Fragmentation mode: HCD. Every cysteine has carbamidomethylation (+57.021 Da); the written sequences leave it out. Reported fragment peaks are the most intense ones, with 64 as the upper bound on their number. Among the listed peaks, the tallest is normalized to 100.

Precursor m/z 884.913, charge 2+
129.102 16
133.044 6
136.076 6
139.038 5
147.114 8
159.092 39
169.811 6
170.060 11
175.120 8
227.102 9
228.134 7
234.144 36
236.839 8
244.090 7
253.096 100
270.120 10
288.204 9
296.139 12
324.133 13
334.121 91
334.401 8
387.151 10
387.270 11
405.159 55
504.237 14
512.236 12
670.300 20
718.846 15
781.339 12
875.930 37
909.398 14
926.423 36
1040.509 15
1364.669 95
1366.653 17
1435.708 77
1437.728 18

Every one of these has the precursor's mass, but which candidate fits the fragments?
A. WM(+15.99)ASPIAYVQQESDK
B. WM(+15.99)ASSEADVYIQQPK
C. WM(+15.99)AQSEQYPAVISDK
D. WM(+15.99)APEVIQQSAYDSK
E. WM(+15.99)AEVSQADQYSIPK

Selected: D, WM(+15.99)APEVIQQSAYDSK.

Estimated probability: 99%
Fragment matches: y12 = 1364.669; b2 = 334.121; y13 = 1435.708; b3 = 405.159; immonium W = 159.092; y8 = 926.423; y2 = 234.144; y6 = 670.300; y1-H2O = 129.102; y8-NH3 = 909.398; y4 = 512.236; y7-NH3 = 781.339; b3-H2O = 387.151; int PE = 227.102; y1 = 147.114; immonium Y = 136.076